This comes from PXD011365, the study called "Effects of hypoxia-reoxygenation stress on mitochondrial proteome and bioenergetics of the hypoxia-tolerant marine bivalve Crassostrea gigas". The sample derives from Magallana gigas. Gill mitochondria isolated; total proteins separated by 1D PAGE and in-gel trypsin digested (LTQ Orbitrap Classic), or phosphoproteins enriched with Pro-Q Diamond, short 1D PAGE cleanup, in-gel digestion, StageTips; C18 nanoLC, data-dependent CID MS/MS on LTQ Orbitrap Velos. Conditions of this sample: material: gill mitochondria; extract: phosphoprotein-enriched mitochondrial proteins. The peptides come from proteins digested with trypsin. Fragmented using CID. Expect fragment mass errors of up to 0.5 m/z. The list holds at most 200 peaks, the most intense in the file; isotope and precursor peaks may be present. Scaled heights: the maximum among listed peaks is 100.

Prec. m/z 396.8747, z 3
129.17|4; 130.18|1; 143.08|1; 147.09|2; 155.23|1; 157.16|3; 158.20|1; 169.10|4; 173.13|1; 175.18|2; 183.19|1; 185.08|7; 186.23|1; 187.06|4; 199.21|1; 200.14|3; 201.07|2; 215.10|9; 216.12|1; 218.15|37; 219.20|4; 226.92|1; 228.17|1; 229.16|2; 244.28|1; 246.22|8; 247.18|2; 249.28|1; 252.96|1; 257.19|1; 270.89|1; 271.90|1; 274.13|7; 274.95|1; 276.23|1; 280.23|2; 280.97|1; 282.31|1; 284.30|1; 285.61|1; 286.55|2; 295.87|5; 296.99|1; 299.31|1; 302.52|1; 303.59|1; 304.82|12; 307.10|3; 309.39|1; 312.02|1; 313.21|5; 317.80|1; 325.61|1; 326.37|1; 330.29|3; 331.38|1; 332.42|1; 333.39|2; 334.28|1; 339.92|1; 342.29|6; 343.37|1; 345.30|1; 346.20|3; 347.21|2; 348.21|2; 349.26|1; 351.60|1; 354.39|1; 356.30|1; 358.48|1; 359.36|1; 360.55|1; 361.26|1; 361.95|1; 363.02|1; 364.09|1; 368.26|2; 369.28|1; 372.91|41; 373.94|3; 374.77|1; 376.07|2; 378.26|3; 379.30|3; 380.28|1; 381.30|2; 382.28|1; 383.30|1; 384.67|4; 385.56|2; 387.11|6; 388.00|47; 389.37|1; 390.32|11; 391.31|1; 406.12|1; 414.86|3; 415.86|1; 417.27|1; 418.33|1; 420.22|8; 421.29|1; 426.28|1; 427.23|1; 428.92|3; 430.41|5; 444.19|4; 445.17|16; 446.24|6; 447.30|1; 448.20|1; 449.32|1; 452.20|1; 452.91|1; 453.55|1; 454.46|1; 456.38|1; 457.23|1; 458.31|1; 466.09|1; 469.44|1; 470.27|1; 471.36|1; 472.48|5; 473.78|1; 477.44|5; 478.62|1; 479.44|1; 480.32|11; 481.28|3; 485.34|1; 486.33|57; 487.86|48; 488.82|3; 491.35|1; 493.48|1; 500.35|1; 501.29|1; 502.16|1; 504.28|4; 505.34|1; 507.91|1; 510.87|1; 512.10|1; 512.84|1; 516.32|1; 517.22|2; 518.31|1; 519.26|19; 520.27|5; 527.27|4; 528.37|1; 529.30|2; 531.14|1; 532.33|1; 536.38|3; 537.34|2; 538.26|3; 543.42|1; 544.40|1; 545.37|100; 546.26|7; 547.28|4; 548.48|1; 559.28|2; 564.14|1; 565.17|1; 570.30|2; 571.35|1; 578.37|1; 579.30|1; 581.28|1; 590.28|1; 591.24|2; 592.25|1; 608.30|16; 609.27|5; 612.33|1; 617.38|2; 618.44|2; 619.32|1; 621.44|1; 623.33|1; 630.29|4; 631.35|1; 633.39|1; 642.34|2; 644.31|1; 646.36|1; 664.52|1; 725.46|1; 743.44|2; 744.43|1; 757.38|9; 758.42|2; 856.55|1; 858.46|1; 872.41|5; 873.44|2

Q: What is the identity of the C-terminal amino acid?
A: Lysine [K].

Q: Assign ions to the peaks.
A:
y2 +AK 218.15
y5 +IID 559.28
y5 2+ 280.23
y7 2+ +GK 372.91
y8 2+ +D 430.41
y9 2+ +D 487.86
y10 2+ +D 545.37
b2 +VD 215.10
b4 +DD 445.17
b6 +GK 630.29
b7 +I 743.44
b9 2+ +ID 486.33
a2 187.06
b6 iso1 631.35

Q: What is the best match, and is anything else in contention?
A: VDDDGKIIDAK
Posterior probability: 99%

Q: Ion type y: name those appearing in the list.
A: y2, y5, y7, y8, y9 and y10.

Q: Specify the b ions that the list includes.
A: b2, b4, b6, b7 and b9.